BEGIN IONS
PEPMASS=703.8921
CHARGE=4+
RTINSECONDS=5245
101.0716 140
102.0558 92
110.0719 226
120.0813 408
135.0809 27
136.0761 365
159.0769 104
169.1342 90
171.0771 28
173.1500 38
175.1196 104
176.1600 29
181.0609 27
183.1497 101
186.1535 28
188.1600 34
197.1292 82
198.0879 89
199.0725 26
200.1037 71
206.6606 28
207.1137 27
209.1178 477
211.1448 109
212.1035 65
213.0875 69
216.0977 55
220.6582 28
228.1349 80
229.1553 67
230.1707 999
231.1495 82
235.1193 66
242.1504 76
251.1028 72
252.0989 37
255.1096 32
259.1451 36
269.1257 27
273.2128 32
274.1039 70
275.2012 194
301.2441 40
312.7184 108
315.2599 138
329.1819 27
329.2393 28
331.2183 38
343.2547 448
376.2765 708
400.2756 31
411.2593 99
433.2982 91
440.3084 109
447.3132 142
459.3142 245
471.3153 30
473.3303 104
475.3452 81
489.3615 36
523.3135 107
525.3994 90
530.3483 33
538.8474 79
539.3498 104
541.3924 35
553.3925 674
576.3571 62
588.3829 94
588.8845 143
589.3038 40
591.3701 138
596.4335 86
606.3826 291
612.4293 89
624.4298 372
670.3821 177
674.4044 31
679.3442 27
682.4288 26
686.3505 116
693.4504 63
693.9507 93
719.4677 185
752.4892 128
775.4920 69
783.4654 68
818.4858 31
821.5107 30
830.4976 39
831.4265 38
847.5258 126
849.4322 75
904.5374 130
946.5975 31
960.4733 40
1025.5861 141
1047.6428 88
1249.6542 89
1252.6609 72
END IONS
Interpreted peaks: y1 +K(+229.16) at 376.28 | y2 +M(+15.99) at 523.31 | y3 +F at 670.38 | y4 +L at 783.47 | b1 +(+229.16)-L at 343.25 | b2 +P at 440.31 | b3 +L at 553.39 | b4 +A at 624.43 | b5 +Q at 752.49 | b8 +SAD at 1025.59 | y2-64 at 459.31 | y3-64 at 606.38 | y4-64 at 719.47 | y5-64 at 847.53 | y6-64 at 946.60 | y7-64 at 1047.64 | b6-18 at 821.51 | a1 at 315.26 | a3 at 525.40 | a4 at 596.43 | SAD internal at 274.10 | TNL internal at 329.18 | Q immonium at 101.07 | F immonium at 120.08 | Y immonium at 136.08 | cleaved tag at 230.17
Peptide matches:
  (+229.16)-LPLAQSADYGTNLQTVQLFM(+15.99)K(+229.16)	99%
Monoisotopic mass: 2811.5246 Da
Error: +5.2 ppm
Matched intensity: 53%
Bond coverage: 10 of 20
Protein match: Spectrin beta chain, erythrocytic (Sptb, P15508)
Protein positions: 1490-1510
Observed mass: 2811.539 Da
Stretches of unproven order: S6-D8, Y9-Q17

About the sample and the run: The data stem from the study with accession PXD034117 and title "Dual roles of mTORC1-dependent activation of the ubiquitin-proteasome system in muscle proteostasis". The biological source of the sample is Mus musculus. Experimental condition: material: skeletal muscle. Proteins were subjected to digestion with trypsin. Instrument = Q Exactive HF.